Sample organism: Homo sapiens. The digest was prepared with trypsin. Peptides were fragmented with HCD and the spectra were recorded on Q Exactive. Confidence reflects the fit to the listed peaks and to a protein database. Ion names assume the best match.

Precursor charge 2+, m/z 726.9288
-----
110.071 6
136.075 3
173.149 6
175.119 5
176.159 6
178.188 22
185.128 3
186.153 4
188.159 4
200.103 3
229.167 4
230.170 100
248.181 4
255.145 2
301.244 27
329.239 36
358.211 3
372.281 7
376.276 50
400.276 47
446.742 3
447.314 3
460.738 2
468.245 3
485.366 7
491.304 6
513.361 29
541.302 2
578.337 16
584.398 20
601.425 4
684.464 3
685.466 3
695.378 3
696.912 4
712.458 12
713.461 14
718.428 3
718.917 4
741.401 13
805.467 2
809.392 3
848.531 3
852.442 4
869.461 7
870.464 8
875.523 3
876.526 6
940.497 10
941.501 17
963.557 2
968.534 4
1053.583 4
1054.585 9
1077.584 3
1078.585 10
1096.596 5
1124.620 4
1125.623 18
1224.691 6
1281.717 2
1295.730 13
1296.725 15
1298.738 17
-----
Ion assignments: 136.08 -> imm. Y, 185.13 -> int(AL), 200.10 -> int(AQ), 230.17 -> tag ion, 301.24 -> a1, 329.24 -> b1, 372.28 -> a2, 376.28 -> y1, 400.28 -> b2, 485.37 -> a3, 491.30 -> y2, 513.36 -> b3, 578.34 -> y3, 584.40 -> b4, 684.46 -> a5, 712.46 -> b5, 741.40 -> y4, 852.44 -> y5-NH3, 869.46 -> y5, 875.52 -> b6, 940.50 -> y6, 1053.58 -> y7, 1077.58 -> b8, 1124.62 -> y8
Plausible peptides:
1. [TMT6plex]-VALAQYSDK[TMT6plex] (0.99)
Molecular formula: C60[13C]8H111N13[15N]2O19
Calculated mass: 1451.8390 Da
Precursor error: +2.8 ppm
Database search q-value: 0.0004
Protein match: Collagen alpha-6(VI) chain (COL6A6, A6NMZ7)
Taxon: Homo sapiens
Observed mass: 1451.843 Da